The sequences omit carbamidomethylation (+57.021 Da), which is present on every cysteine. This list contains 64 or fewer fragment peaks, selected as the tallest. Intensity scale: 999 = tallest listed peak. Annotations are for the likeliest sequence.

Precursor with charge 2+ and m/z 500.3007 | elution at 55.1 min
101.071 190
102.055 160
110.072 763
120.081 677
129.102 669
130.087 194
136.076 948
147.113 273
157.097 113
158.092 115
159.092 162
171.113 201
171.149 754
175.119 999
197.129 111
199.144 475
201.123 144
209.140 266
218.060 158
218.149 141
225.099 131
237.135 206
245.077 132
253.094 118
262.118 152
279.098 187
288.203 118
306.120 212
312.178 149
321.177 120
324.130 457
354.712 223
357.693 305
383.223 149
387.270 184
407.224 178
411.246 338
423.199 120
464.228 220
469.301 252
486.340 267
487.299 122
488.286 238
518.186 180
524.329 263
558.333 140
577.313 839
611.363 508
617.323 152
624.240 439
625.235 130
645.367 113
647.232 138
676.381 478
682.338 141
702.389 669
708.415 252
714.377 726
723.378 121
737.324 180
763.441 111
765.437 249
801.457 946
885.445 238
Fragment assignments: 101.071: imm Q; 158.092: y(1)-NH3; 171.149: a(2); 175.119: y(1); 199.144: b(2); 487.299: y(4); 558.333: y(5); 645.367: y(6); 702.389: y(7); 801.457: y(8)
Match: VVVGSAALQR (prob. 0.99)
PTMs: none
Formula: C43H78N14O13
Calculated monoisotopic mass: 998.5873 Da
Backbone bonds with an ion: 6 of 9
Observed mass: 998.587 Da
Order taken from the database: A7-Q9

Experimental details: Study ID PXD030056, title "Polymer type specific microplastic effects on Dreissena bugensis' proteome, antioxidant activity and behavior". Species: Dreissena rostriformis bugensis. The proteins underwent trypsin digestion. The instrument used was Q Exactive HF-X.